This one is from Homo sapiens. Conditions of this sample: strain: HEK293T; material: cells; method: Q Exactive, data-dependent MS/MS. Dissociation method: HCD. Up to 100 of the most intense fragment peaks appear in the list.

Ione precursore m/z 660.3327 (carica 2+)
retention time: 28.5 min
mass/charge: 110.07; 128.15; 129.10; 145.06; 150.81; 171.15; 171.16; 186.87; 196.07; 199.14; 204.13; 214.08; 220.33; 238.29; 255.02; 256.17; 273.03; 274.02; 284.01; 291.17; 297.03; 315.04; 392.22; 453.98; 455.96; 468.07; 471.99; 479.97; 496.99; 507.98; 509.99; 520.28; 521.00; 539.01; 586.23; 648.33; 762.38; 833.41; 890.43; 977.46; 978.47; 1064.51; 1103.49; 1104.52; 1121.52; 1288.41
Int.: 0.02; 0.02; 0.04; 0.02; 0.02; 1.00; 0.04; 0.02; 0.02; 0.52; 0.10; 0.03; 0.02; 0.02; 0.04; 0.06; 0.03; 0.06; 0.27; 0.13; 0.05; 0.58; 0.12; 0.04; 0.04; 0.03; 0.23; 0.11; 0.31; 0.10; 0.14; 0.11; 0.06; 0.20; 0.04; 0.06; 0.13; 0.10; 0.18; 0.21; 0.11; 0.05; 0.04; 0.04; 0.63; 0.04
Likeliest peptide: VVGSSGANQQTSGK [very high]
PTMs: none; Formula: C52H90N18O22; Theoretical neutral mass: 1318.6477 Da; Matched intensity: 56%; Backbone bonds with an ion: 11 of 13; From protein: Phospholipase A-2-activating protein (PLAA, Q9Y263); Protein's organism: Homo sapiens; Residues whose order the peaks leave open: G13-K14
Annotated peaks:
mz,ion
129.10,y1-H2O+
145.06,internal-GS
171.15,a2+
199.14,b2+
204.13,y2+
256.17,b3+
291.17,y3+
392.22,y4+
520.28,y5+
648.33,y6+
762.38,y7+
833.41,y8+
890.43,y9+
977.46,y10+
1064.51,y11+
1121.52,y12+